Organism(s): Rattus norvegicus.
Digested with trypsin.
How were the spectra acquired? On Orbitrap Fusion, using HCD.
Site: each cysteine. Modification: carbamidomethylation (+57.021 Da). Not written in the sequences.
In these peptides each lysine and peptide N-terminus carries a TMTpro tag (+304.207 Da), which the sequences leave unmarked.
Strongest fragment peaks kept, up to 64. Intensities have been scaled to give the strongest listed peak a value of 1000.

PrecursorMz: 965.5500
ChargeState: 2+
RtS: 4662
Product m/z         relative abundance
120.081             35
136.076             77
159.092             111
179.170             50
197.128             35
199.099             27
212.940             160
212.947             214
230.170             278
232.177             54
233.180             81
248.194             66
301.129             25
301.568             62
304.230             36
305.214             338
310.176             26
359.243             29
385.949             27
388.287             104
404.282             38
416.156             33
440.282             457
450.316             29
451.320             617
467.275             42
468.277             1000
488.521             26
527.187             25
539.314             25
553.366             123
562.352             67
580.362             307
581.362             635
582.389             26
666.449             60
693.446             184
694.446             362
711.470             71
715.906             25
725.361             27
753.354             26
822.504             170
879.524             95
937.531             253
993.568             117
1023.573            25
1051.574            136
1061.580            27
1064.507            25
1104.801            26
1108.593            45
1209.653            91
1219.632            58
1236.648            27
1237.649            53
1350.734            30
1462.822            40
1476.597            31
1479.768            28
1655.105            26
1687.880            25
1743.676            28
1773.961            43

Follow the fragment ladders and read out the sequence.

With a charge of 2+, the precursor at m/z 965.5500 amounts to 1929.085 Da as a neutral molecule.

Stepping through the y ions from the C-terminus, beginning from water plus a proton (19.018):
y1 451.320: +432.302 = K(+304.21)
y2 580.362: +129.042 = E
y3 693.446: +113.084 = L/I
y4 879.524: +186.078 = W
y5 993.568: +114.044 = N
y6 1108.593: +115.025 = D
y7 1236.648: +128.055 = Q
y9 1462.822: +226.174 = tentatively L/I + L/I
Whole peptide (MH+) minus the last y ion: 467.27 = Y with the terminal +304.21

The b series is read from the N-terminus and starts from a proton (1.007):
b1 468.277: +467.270 = Y with the terminal +304.21
b2 581.362: +113.085 = L/I
b3 694.446: +113.084 = L/I
b4 822.504: +128.058 = Q
b5 937.531: +115.027 = D
b6 1051.574: +114.043 = N
b7 1237.649: +186.075 = W
b8 1350.734: +113.085 = L/I
b9 1479.768: +129.034 = E
From: last b ion; to: whole peptide (MH+ - H2O); difference: 432.31 = K(+304.21)

Result: YLLQDNWLEK, 1929.086 Da (calculated). These steps cannot tell L from I.

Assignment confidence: almost certain
Labelled peaks: 468.277 b1, 581.362 b2, 451.320 y1, 440.282 a1, 694.446 b3, 305.214 tag ion, 580.362 y2, 937.531 b5, 693.446 y3, 822.504 b4, 1051.574 b6, 553.366 a2, 993.568 y5, 159.092 W immonium, 879.524 y4, 1209.653 a7, 136.076 Y immonium, 562.352 y2-H2O, 666.449 a3, 1219.632 b7-H2O, 1237.649 b7, 1108.593 y6, 1462.822 y9, 416.156 internal DNW, 1350.734 b8, 1479.768 b9, 1236.648 y7, 301.129 internal NW, 1023.573 a6